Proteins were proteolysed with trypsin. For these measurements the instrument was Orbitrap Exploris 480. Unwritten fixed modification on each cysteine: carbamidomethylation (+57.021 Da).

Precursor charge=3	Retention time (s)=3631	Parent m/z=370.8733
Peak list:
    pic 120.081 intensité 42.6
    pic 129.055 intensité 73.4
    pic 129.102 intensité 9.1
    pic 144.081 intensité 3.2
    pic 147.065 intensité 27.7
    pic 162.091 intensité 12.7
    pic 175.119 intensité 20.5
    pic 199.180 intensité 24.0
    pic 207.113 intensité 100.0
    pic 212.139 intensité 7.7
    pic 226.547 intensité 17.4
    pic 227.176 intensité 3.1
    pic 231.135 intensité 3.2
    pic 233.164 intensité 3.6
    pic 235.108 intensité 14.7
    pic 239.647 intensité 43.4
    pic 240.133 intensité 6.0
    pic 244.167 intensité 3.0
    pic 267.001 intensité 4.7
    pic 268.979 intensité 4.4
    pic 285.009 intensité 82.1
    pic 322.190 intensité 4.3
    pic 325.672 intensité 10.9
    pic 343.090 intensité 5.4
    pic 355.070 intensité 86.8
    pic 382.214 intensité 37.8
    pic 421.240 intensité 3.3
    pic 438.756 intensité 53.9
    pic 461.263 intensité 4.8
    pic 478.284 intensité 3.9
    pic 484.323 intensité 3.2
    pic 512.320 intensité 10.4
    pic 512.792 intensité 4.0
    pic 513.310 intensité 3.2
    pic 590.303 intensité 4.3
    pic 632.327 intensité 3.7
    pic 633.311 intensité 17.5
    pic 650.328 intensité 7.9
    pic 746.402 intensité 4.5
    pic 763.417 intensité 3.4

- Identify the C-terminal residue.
  That is arginine (R).

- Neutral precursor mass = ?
  M = (m/z − 1.00728) × 3 = 1109.598 Da.

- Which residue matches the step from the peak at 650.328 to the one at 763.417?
  Gap of 113.089 observed, consistent with residue mass 113.084 for leucine or isoleucine (L/I).

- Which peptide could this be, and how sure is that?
  SFLIGDFRR (confidence 0.99)

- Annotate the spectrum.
  207.113  a2
438.756  y7 2+
239.647  y3 2+
120.081  imm(F)
382.214  y6 2+
199.180  int. LI-CO
175.119  y1
633.311  y5-NH3
235.108  b2
325.672  y5 2+
650.328  y5
461.263  y3-NH3
746.402  y6-NH3
478.284  y3
632.327  y5-H2O
763.417  y6
231.135  y3-NH3 2+
227.176  int. LI

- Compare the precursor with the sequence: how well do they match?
  The error is -0.1 ppm, given a calculated m/z of 370.8733.

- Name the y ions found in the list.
  y1, y3, y5, y6 and y7.

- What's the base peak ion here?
  At m/z 207.113 the ion is a2, which denotes the first 2 residues (SF), charge 1+, minus CO.

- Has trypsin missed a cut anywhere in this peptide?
  Count: 1. Location: after R8.